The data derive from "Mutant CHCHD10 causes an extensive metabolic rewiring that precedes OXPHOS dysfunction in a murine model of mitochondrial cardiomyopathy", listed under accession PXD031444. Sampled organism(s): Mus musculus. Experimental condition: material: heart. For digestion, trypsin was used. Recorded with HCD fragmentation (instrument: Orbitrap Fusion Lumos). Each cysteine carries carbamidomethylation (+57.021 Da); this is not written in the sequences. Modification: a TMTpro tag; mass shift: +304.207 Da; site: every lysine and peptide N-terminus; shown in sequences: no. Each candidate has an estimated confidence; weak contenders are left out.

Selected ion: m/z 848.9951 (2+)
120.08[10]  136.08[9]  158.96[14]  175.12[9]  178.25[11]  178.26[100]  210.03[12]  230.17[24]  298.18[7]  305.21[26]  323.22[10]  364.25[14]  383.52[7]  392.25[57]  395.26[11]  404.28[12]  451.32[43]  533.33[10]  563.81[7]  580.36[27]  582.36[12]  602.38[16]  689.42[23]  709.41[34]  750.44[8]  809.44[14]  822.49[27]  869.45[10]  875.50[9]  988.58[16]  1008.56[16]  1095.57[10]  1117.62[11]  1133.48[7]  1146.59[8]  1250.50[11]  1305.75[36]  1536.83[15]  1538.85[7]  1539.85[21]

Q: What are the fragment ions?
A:
y1+ 451.32
y2+ 580.36
y3+ 709.41
y4+ 822.49
y5+ 1008.56
y8+ 1305.75
b1+ 392.25
b3+ 602.38
b4+ 689.42
b5+ 875.50
b6+ 988.58
b7+ 1117.62
a1+ 364.25
int(PLS) 298.18
whole tag 305.21

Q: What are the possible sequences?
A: SPLSWIEEK
Probability: 0.99

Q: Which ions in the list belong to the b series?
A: b1, b3, b4, b5, b6 and b7.

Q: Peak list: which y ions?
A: y1, y2, y3, y4, y5 and y8.

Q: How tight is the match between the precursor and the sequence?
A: Calculated m/z: 848.9919; error: +3.8 ppm.

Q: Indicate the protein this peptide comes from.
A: Biliverdin reductase A (Blvra, Q9CY64), residues 210 to 218.